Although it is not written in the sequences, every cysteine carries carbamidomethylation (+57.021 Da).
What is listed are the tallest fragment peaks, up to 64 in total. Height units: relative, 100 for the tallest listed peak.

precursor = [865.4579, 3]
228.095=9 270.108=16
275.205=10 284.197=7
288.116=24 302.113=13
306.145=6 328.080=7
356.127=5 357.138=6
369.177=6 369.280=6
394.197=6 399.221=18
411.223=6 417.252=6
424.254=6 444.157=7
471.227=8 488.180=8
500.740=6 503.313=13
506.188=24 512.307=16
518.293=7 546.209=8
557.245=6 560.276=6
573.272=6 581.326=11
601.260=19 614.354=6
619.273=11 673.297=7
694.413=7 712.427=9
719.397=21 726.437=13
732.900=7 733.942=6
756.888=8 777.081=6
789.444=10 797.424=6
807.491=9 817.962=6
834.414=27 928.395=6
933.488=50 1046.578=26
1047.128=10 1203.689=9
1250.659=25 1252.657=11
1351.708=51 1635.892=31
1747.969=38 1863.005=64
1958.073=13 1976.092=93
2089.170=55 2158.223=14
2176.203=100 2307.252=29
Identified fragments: 270.108: b3-18 | 275.205: y2 | 284.197: int IGL | 288.116: b3 | 306.145: int TGF | 399.221: int LDIG | 488.180: b5-18 | 503.313: y4 | 506.188: b5 | 601.260: b6-18 | 619.273: b6 | 719.397: y6 | 732.900: y13^2+ | 789.444: y14^2+ | 817.962: y15^2+ | 834.414: y7 | 933.488: y8 | 1046.578: y9 | 1250.659: y11 | 1351.708: y12 | 1747.969: y16 | 1863.005: y17 | 1958.073: y18-18 | 1976.092: y18 | 2089.170: y19 | 2158.223: y20-18 | 2176.203: y20 | 2307.252: y21
Likeliest peptide: DATMSILDIGLLTGFIVDTDDLKK
ID confidence: 0.99
Also possible: nothing close
Modified residues: none
Molecular formula: C115H192N26O39S
Monoisotopic mass: 2593.3561 Da
Intensity explained: 72%
Cleavages seen: 17 of 23
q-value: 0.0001
From protein: Complement C3 (LOC115177199, A0A674DTC4)
Location: 1368-1391
Neutral mass: 2593.352 Da

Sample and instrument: Protease: trypsin. Mass spectrometer used: timsTOF Pro.